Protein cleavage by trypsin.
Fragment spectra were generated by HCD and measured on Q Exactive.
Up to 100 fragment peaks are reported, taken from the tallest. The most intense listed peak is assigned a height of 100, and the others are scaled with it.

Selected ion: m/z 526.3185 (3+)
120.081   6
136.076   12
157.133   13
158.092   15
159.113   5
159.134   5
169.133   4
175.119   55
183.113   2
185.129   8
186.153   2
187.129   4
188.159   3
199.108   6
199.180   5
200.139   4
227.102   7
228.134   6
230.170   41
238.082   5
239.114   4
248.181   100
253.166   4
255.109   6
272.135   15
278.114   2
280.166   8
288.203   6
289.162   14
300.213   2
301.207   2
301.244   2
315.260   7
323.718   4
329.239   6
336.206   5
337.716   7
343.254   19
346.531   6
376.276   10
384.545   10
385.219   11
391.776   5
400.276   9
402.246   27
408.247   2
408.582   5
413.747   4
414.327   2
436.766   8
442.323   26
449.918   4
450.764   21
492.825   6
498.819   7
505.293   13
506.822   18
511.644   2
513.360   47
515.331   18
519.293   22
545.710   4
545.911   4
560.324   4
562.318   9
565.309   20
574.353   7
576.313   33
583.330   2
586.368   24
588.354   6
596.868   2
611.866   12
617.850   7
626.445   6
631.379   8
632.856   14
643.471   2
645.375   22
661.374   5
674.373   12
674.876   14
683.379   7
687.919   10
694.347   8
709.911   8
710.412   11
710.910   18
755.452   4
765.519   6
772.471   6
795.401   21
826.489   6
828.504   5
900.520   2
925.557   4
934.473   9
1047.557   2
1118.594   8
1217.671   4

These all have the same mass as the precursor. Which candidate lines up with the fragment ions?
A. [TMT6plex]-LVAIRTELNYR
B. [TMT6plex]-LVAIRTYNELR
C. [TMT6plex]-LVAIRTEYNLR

C, namely [TMT6plex]-LVAIRTEYNLR.

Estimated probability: 99%
Ions assigned: 175.12 y1; 288.20 y2; 402.25 y3; 565.31 y4; 694.35 y5; 795.40 y6; 617.85 y10^2; 343.25 b1; 442.32 b2; 513.36 b3; 626.45 b4; 391.78 b5^2; 506.82 b7^2; 588.35 b8^2; 645.38 b9^2; 158.09 y1-17; 385.22 y3-17; 934.47 y7-17; 1047.56 y8-17; 1118.59 y9-17; 1217.67 y10-17; 765.52 b5-17; 315.26 a1; 414.33 a2; 136.08 immonium Y; 230.17 tag ion